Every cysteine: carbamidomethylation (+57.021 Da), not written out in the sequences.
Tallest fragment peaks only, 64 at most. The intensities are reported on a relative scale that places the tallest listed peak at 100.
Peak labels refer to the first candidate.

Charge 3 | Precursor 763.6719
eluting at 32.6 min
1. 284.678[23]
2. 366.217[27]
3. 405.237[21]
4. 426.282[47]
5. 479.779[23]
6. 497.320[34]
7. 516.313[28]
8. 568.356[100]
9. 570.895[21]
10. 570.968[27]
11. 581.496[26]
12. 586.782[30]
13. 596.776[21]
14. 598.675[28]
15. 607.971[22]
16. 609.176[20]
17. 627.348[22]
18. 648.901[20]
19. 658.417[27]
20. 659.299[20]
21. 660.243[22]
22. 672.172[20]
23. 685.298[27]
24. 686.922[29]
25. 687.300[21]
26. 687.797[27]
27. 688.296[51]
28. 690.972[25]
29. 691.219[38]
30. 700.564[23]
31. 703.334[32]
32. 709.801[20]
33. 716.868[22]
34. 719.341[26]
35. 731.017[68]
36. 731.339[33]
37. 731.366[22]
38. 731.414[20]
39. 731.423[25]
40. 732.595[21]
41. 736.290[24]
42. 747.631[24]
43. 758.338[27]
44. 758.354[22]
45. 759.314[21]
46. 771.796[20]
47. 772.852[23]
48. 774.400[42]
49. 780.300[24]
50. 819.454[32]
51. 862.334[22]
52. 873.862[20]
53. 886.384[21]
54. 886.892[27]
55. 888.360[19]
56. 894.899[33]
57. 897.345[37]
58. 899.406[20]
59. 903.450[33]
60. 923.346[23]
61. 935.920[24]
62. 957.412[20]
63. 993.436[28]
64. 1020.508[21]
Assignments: {"516.313": "y4", "774.400": "y6 +EE", "903.450": "y7 +E", "736.290": "y12++", "426.282": "b4", "497.320": "b5 +A", "568.356": "b6 +A", "284.678": "b6++", "731.423": "b7 +Y", "366.217": "b7++", "993.436": "b18++", "627.348": "y5-H2O", "687.300": "y12-H3PO4++", "923.346": "y16-H2O++", "894.899": "b17-H3PO4++", "731.017": "p-H3PO4+++", "687.797": "y12-H3PO4++ M+1"}
Proposed peptide: RGLVAAYSGDS(+79.97)DNEEELVER [tentative, 60%]; alternatively RGLVAAYS(+79.97)GDSDNEEELVER [speculative, 35%]
Source protein: RNA-binding protein 5 (RBM5, P52756)
Residues: 614-633
Organism: Homo sapiens

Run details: The sample originates from Homo sapiens. Recorded for this sample: strain: HEK293T; material: cell lysate; extract: TiO2 phosphopeptide enrichment. Protein cleavage by trypsin.